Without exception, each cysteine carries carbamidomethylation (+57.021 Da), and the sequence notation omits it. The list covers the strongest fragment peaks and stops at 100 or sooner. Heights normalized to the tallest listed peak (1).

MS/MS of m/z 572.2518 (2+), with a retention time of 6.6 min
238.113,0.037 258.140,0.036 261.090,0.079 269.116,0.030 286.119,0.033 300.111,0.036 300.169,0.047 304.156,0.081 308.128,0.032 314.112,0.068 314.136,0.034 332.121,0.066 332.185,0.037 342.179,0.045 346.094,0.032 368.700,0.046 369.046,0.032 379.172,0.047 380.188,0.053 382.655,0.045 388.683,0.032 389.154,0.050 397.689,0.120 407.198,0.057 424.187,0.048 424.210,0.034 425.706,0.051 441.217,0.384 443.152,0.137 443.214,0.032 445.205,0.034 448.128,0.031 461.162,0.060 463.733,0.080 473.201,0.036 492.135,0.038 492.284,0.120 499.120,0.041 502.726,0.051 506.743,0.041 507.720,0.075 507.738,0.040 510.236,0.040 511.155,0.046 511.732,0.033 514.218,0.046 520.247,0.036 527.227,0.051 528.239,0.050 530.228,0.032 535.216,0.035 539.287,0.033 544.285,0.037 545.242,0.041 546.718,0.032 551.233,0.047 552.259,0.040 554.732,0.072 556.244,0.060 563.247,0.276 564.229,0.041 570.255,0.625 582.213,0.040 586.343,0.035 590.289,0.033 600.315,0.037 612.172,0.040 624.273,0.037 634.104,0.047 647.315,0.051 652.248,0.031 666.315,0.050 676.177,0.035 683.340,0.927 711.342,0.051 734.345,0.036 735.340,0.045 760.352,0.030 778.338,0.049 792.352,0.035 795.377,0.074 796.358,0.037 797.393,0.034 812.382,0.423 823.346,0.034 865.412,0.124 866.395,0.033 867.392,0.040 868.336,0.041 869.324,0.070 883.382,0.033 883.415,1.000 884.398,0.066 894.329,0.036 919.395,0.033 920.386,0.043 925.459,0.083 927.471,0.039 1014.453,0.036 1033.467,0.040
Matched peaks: 304.156 = y2 +ER | 441.217 = y3 +H | 570.255 = y4 +E | 683.340 = y5 +L | 342.179 = y5^2 | 812.382 = y6 +E | 883.415 = y7 +A | 1014.453 = y8 +M | 507.738 = y8^2 | 261.090 = b2 +EM | 332.121 = b3 +A | 461.162 = b4 +E | 424.187 = y3-NH3 | 552.259 = y4-H2O | 666.315 = y5-NH3 | 795.377 = y6-NH3 | 397.689 = y6-H2O^2 | 865.412 = y7-H2O | 866.395 = y7-NH3 | 314.112 = b3-H2O | 443.152 = b4-H2O | 556.244 = b5-H2O | 563.247 = precursor-H2O^2 | 380.188 = internal LEH | 445.205 = internal MAEL
Hits: {"EMAELEHER": "99%"}
Matched intensity: 60%
Bond coverage: 7 of 8
Measured neutral mass: 1142.489 Da

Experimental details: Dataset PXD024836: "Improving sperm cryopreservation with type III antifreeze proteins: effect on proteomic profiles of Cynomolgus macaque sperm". Recorded for this sample: organism: Macaca fascicularis; material: sperm. Enzymatic digestion was performed using trypsin. Instrument = timsTOF Pro.